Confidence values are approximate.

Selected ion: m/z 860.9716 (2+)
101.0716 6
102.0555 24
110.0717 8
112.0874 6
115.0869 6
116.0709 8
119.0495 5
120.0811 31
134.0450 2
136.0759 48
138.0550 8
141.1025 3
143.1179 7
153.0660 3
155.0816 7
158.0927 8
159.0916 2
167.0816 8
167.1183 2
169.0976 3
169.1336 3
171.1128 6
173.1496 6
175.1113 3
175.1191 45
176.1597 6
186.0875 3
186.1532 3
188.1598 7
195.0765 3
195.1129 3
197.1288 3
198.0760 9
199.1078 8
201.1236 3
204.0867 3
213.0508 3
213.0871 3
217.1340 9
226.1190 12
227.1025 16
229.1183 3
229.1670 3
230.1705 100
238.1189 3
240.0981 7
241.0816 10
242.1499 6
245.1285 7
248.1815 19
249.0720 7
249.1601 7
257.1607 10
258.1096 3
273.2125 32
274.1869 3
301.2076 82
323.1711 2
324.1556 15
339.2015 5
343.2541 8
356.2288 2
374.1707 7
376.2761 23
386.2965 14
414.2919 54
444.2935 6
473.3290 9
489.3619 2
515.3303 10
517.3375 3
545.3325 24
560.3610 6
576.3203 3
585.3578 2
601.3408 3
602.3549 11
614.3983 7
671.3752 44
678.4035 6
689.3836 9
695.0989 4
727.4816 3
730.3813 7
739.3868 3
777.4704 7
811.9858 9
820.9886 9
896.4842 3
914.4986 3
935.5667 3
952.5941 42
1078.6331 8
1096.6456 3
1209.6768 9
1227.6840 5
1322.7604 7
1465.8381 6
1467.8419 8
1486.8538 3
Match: [TMT6plex]-ALMGS[Phospho]PQLVAAVVR - confident
Modified residues: a TMT 6/10/11-plex tag on the N-terminus and phosphorylation on S5; Mass error: -1.3 ppm; Matched intensity: 56%; Bond coverage: 11 of 13; From protein: Junction plakoglobin (JUP, P14923); Position in protein: 178-191; Organism: Homo sapiens; Order not shown by the fragments: P6-Q7, A11-V12
Marked peaks: 230.1705 cleaved tag; 301.2076 b1; 414.2919 b2; 175.1191 y1; 671.3752 b5-H3PO4; 952.5941 y9; 273.2125 a1; 545.3325 b3; 386.2965 a2; 226.1190 internal PQ; 602.3549 b4; 515.3303 y5; 257.1607 y2-NH3; 1209.6768 y12-H3PO4; 217.1340 internal LM-CO; 811.9858 precursor-H3PO4²⁺; 1078.6331 y11-H3PO4; 158.0927 y1-NH3; 614.3983 y6; 245.1285 internal LM; 143.1179 internal VA-CO; 1322.7604 y13-H3PO4; 112.0874 Imm-R-NH3; 101.0716 Imm-Q; 171.1128 internal VA; 242.1499 internal QL; 444.2935 y4; 339.2015 internal PQL; 274.1869 y2; 727.4816 y7; 517.3375 a3; 896.4842 b7-H3PO4; 935.5667 y9-NH3; 356.2288 y3-NH3

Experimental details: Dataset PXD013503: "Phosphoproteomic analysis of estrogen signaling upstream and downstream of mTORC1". This sample is of Homo sapiens origin. Sample conditions: strain: MCF-7; material: cells; mixed conditions: estrogen; estrogen plus rapamycin. What were the spectra measured on? Q Exactive.